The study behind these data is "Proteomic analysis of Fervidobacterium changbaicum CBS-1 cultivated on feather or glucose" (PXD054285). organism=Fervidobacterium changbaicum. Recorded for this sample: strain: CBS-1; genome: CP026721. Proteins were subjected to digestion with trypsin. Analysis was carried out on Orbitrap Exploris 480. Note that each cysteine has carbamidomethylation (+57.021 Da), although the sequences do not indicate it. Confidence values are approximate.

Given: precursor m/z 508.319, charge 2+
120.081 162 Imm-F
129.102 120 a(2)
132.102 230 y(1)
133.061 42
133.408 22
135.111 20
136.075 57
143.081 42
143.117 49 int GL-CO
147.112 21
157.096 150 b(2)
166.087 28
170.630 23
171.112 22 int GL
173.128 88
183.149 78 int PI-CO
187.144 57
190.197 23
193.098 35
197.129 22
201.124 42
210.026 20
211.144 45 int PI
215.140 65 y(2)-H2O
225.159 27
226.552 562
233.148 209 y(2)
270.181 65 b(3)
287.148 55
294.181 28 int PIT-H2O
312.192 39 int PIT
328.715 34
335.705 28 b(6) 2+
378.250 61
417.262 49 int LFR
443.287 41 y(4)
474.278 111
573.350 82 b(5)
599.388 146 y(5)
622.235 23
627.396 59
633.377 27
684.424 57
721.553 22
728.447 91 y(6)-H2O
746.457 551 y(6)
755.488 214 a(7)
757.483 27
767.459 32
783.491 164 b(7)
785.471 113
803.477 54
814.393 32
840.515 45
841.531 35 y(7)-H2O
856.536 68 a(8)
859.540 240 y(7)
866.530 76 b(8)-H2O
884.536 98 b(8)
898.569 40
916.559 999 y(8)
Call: VGLFRPITL [99%]
Mods: none | Calculated mass: 1014.6226 Da | Backbone bonds with an ion: 8 of 8 | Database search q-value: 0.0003 | Protein: 3-methyl-2-oxobutanoate dehydrogenase subunit VorB (CBS1_01015, A0ABX5QPV0) | Order taken from the database: none